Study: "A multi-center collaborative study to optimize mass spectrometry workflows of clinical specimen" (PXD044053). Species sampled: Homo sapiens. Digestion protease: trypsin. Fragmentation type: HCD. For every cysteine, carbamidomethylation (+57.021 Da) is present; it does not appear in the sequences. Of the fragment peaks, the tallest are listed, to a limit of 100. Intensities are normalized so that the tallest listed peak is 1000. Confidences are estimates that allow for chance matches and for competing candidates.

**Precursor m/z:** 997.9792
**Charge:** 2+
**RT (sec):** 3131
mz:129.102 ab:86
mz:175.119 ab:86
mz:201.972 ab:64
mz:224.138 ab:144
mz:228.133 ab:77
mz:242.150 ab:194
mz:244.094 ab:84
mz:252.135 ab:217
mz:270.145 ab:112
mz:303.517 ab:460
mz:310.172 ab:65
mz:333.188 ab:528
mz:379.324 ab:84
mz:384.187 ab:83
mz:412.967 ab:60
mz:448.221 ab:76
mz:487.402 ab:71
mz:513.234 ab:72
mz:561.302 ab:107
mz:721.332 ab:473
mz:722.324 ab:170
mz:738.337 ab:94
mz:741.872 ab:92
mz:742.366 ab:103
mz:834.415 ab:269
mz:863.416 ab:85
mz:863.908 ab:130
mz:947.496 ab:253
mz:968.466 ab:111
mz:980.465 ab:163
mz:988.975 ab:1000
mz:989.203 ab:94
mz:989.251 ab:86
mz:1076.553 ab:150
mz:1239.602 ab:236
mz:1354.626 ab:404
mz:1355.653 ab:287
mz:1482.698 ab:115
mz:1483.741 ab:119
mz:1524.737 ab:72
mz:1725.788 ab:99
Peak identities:
y1: 175.119
y3: 333.188
y4: 448.221
y5: 561.302
y6: 721.332
y7: 834.415
y8: 947.496
y9: 1076.553
y10: 1239.602
y11: 1354.626
y12: 1482.698
y12++: 741.872
y14: 1725.788
y14++: 863.416
b2: 270.145
b3: 384.187
b4: 513.234
b2-H2O: 252.135
b6-H2O: 738.337
a2: 242.150
precursor-H2O++: 988.975
int(LN): 228.133
int(NE): 244.094
First choice: [Acetyl]-NLNEKDYELLCLDGTR, probability 0.90
Modified residues: acetylation on the N-terminus
Formula: C84H135N23O31S
Calculated mass: 1993.9415 Da
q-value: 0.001
Protein: Serotransferrin (TF, P02787)